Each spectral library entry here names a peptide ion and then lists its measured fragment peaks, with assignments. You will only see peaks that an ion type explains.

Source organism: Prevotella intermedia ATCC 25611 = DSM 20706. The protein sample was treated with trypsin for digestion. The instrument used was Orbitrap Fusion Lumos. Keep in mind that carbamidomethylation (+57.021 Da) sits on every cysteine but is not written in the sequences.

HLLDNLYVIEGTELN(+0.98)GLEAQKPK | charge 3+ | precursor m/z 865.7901
110.071 [215] imm H
129.102 [446] y1-H2O
130.086 [164] y1-NH3
136.075 [730] imm Y
147.113 [297] y1
215.139 [248] int. IE-CO
223.155 [212] a2
243.134 [171] int. IE
244.166 [287] y2
251.150 [241] b2
372.260 [138] y3
484.763 [166] b8++
541.309 [131] b9++
571.355 [195] y5
700.400 [125] y6
706.387 [423] b6
869.450 [864] b7
968.516 [999] b8
985.531 [801] y9
1081.604 [262] b9
1098.610 [323] y10
1210.654 [154] b10
1385.728 [251] y13
1514.759 [149] y14
Estimated confidence: firm